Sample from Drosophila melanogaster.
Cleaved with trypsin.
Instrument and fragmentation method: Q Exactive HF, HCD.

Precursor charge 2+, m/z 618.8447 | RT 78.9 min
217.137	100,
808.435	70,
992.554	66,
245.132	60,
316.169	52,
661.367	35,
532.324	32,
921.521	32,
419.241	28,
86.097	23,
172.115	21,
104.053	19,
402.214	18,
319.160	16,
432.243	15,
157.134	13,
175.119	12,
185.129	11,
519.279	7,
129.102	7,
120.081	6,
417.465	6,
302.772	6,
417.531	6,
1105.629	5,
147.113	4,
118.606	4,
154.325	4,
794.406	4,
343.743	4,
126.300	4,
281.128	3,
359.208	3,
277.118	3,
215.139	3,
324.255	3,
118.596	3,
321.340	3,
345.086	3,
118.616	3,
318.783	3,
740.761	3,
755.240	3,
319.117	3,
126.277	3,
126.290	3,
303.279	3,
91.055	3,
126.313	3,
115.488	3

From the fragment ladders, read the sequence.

A neutral mass of 1235.675 Da follows from the precursor at m/z 618.8447 with charge 2+.

Reading the y ions from the C-terminus, with water plus a proton (19.018) as the start:
y1 175.119: +156.101 = R
y3 419.241: +244.122 = possibly F + P, or L/I + M (order not shown)
y4 532.324: +113.083 = L/I
y5 661.367: +129.043 = E
y6 808.435: +147.068 = F
y7 921.521: +113.086 = L/I
y8 992.554: +71.033 = A
y9 1105.629: +113.075 = L/I
From: last y ion; to: whole peptide (MH+); difference: 131.05 = M

b series | from N-terminus | start H+ (1.007):
b2 245.132: +244.125 = possibly F + P, or L/I + M (order not shown)
b3 316.169: +71.037 = A

Combined: MLALFEL{244.122}R. These steps give only the mass of each gap. Any L could be I.

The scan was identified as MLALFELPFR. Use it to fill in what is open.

PF accounts for the 244.122 gap (calc. 244.121).
Peptide mass: 1235.674 Da (calculated).

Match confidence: 0.99
Annotated peaks: immonium L/I at 86.097, immonium M at 104.053, immonium F at 120.081, int. LA-CO at 157.134, y1 at 175.119, int. LA at 185.129, a2 at 217.137, b2 at 245.132, int. FE at 277.118, b3 at 316.169, y3-NH3 at 402.214, y3 at 419.241, y4 at 532.324, y5 at 661.367, y6 at 808.435, y7 at 921.521, y8 at 992.554, y9 at 1105.629